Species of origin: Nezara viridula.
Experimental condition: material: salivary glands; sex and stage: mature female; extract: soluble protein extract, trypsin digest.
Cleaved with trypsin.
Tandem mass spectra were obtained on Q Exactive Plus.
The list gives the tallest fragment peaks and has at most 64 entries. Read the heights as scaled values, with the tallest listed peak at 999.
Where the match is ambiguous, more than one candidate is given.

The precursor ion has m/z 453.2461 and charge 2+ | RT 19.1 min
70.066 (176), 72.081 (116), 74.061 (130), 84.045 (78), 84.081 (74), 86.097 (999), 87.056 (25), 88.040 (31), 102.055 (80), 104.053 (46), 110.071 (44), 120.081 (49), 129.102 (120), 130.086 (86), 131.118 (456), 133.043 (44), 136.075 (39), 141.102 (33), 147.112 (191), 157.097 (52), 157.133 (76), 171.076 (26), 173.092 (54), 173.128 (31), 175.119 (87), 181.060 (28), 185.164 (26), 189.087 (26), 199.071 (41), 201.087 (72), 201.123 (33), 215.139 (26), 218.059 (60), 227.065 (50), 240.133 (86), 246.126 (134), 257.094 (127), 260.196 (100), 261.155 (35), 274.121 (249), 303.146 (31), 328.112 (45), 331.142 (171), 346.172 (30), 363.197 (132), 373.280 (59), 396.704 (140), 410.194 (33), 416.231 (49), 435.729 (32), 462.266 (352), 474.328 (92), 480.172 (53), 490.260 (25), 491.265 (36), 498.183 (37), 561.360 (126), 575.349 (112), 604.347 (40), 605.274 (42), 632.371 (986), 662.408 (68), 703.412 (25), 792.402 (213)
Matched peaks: 86.10: imm. L/I | 632.37: y6 | 462.27: y4 | 274.12: b2 | 792.40: y7 | 331.14: b3 | 396.70: y7++ | 246.13: a2 | 363.20: y3 | 74.06: imm. T | 72.08: imm. V | 575.35: y5 | 175.12: y1 | 218.06: internal C(+57.02)G | 133.04: imm. C(cam) | 201.12: internal VT | 303.15: a3 | 173.13: internal VT-CO | 346.17: y3-NH3 | 171.08: internal TS-H2O | 189.09: internal TS
Possible identities:
1. LC(+57.02)GIVTSR (confidence 99%)
Modified residues: carbamidomethylation on C2
Calculated monoisotopic mass: 904.4800 Da
Precursor error: -2.6 ppm
Matched intensity: 57%
Bond coverage: 6 of 7
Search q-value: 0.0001
From protein: Inosine-5'-monophosphate dehydrogenase (NEZAVI_LOCUS9695, A0A9P0HEF7)
Protein positions: 147-154
Organism: Nezara viridula
Neutral mass: 904.478 Da